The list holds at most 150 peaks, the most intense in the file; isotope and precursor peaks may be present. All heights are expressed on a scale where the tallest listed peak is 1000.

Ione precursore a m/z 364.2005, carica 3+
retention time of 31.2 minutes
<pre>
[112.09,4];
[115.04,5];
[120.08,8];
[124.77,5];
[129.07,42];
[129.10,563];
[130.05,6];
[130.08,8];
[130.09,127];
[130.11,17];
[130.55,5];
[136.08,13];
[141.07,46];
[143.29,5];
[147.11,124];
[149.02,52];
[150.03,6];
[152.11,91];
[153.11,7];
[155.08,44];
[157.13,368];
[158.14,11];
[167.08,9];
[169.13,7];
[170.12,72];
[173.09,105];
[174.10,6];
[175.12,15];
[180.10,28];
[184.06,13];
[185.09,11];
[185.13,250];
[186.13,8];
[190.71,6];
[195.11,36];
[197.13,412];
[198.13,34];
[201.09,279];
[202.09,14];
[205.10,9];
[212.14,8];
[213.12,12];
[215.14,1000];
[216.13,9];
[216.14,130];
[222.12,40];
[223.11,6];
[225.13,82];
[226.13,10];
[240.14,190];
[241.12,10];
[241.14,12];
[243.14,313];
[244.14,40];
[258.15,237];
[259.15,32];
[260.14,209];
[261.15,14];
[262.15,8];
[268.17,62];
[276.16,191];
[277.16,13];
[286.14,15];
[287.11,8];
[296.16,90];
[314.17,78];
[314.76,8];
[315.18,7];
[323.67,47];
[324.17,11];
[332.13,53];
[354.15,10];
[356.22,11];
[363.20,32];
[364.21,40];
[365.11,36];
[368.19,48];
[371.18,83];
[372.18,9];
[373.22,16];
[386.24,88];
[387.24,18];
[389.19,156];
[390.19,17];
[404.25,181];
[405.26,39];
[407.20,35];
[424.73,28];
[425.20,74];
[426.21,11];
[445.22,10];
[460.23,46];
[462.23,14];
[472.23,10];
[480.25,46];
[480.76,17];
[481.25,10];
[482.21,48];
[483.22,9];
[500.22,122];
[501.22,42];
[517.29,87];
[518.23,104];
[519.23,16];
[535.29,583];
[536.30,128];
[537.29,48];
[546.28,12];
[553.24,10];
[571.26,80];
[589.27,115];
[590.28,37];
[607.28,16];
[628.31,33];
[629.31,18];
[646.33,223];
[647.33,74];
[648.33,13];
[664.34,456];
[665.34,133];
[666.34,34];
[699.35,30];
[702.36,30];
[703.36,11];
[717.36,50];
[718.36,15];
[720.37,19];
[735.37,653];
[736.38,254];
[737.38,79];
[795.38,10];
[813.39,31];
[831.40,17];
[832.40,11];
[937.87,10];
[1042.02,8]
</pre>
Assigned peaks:
y1 +K 147.11
y2 +E 276.16
y3 +K 404.25
y4 +M 535.29
y5 +E 664.34
y6 +A 735.37
y6^2+ 368.19
y7^2+ +L 424.73
b2 +LE 243.14
b3 +L 356.22
y1-H2O 129.10
y1-NH3 130.09
y2-H2O 258.15
y3-H2O 386.24
y4-H2O 517.29
y5-H2O 646.33
y5-H2O^2+ 323.67
y6-H2O 717.36
y8-H2O^2+ 480.25
b2-H2O 225.13
a2 215.14
int LA-CO 157.13
int AE-CO 173.09
int LA 185.13
int AE 201.09
int MK 260.14
int ELA-H2O 296.16
int ELA 314.17
int AEM 332.13
int EMK-H2O 371.18
int EMK 389.19
int LAEM 445.22
int AEMK 460.23
int LA-CO 13C 158.14
int AE-CO 13C 174.10
int LA 13C 186.13
int AE 13C 202.09
a2 13C 216.14
b2-H2O 13C 226.13
b2 13C 244.14
y2-H2O 13C 259.15
int MK 13C 261.15
y2 13C 277.16
int ELA 13C 315.18
y5-H2O^2+ 13C 324.17
int EMK-H2O 13C 372.18
int EMK 13C 390.19
y3 13C 405.26
y8-H2O^2+ 13C 480.76
y4 13C 536.30
y5-H2O 13C 647.33
y5 13C 665.34
y5 13C2 666.34
y6-H2O 13C 718.36
y6 13C 736.38
y6 13C2 737.38
Best candidate: LELAEMKEK
Reliability: confident
PTMs: none
Chemical formula: C47H83N11O16S
Calculated mass: 1089.5740 Da
Error: +5.2 ppm
Bond coverage: 7 of 8
Protein: c-Myc-binding protein (MYCBP, Q99417)
Position in protein: 67-75
Species: Homo sapiens
Neutral mass: 1089.580 Da

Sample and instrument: The sample material stems from Homo sapiens. For digestion, trypsin was used. Fragmentation: HCD.